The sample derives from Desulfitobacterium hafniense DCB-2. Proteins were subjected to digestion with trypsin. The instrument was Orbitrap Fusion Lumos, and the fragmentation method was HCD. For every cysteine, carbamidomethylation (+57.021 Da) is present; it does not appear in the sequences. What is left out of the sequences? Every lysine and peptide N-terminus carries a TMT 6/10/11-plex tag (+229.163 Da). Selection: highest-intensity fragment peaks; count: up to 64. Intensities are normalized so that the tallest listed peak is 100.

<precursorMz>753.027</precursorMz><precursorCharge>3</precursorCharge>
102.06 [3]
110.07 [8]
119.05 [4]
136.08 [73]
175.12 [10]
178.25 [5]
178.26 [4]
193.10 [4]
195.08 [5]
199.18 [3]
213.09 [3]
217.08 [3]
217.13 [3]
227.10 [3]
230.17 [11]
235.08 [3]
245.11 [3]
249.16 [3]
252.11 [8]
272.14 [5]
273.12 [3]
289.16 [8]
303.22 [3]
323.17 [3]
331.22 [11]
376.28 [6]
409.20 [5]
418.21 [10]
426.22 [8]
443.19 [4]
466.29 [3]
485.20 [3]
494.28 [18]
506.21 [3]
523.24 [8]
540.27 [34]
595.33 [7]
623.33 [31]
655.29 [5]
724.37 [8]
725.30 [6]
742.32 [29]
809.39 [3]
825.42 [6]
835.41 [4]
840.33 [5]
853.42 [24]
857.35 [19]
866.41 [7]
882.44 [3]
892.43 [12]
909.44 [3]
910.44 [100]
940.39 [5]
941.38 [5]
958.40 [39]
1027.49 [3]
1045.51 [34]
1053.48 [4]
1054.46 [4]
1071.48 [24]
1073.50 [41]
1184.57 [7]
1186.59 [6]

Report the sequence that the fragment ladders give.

From precursor m/z 753.027 and charge 3+, the neutral mass comes to 2256.059 Da.

y ladder, read from the C-terminal end, beginning with water plus a proton (19.018):
y1 175.12: +156.10 = R
y2 289.16: +114.04 = N
y3 426.22: +137.06 = H
y4 540.27: +114.05 = N
y5 655.29: +115.02 = D
y6 742.32: +87.03 = S
y7 857.35: +115.03 = D
y8 958.40: +101.05 = T
y9 1071.48: +113.08 = L/I
y10 1184.57: +113.09 = L/I
Remaining mass between the last y ion and MH+: 1072.50 = residues not identified by this step

Stepping through the b ions from the N-terminus, beginning from a proton (1.007):
b1 331.22: +330.21 = T with the terminal +229.16
b2 494.28: +163.06 = Y
b3 623.33: +129.05 = E
b5 853.42: +230.09 = a mass that would fit E + T, or M + V
b6 910.44: +57.02 = G
b7 1073.50: +163.06 = Y
b8 1186.59: +113.09 = L/I

Result: TYE[230.09 Da]GYLLTDSDNHNR, incomplete where a mass is shown. L stands for leucine or isoleucine, which have the same mass.

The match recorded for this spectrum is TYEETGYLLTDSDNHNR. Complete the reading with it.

230.09: ET, 230.090 by calculation
Calculated mass 2256.050 Da; observed 2256.059 Da.

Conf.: 0.99
Ions assigned: y1 175.12; y2 289.16; y3 426.22; y4 540.27; y5 655.29; y6 742.32; y7 857.35; y8 958.40; y9 1071.48; y10 1184.57; b1 331.22; b2 494.28; b3 623.33; b5 853.42; b6 910.44; b7 1073.50; b8 1186.59; y2-NH3 272.14; y3-NH3 409.20; y4-NH3 523.24; y6-NH3 725.30; y7-NH3 840.33; y8-H2O 940.39; y8-NH3 941.38; y9-H2O 1053.48; y9-NH3 1054.46; b5-H2O 835.41; b6-H2O 892.43; a1 303.22; a2 466.29; a3 595.33; a5 825.42; a6 882.44; a7 1045.51; int. TD 217.08; int. NH 252.11; imm(E) 102.06; imm(H) 110.07; imm(Y) 136.08; tag ion 230.17